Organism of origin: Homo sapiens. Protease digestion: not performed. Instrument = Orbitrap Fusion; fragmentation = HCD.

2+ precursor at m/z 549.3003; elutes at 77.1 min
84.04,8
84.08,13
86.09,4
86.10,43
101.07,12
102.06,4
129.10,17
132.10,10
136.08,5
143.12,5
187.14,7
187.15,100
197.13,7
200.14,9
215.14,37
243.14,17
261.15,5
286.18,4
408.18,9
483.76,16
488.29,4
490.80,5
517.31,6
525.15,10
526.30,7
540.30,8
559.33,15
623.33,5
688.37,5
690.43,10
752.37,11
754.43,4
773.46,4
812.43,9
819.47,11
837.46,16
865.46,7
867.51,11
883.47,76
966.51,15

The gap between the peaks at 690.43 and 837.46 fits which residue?
The step is 147.03; methionine (M) with oxidation has residue mass 147.04 and matches it.

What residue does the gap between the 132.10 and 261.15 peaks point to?
The gap amounts to 129.05; the matching residue is glutamate (E) at residue mass 129.04.

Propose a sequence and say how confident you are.
TLAKYLM(ox)EL
Chance of being right: 99%

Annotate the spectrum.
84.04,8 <imm. E-H2O>
84.08,13 <imm. K-NH3>
86.09,4 <?>
86.10,43 <imm. L/I>
101.07,12 <?>
102.06,4 <imm. E>
129.10,17 <?>
132.10,10 <y1>
136.08,5 <imm. Y>
143.12,5 <?>
187.14,7 <?>
187.15,100 <a2>
197.13,7 <b2-H2O>
200.14,9 <int. AK>
215.14,37 <b2>
243.14,17 <y2-H2O>
261.15,5 <y2>
286.18,4 <b3>
408.18,9 <y3>
483.76,16 <b8(2+)>
488.29,4 <?>
490.80,5 <?>
517.31,6 <parent-CH4SO(2+)>
525.15,10 <?>
526.30,7 <?>
540.30,8 <parent-H2O(2+)>
559.33,15 <b5-H2O>
623.33,5 <?>
688.37,5 <?>
690.43,10 <b6>
752.37,11 <?>
754.43,4 <?>
773.46,4 <b7-CH4SO>
812.43,9 <y6>
819.47,11 <y7-CH4SO>
837.46,16 <b7>
865.46,7 <y7-H2O>
867.51,11 <?>
883.47,76 <y7>
966.51,15 <b8>

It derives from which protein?
G2/mitotic-specific cyclin-B1 (CCNB1, P14635), residues 321 to 329 (not unique: other genes encoding it, 1).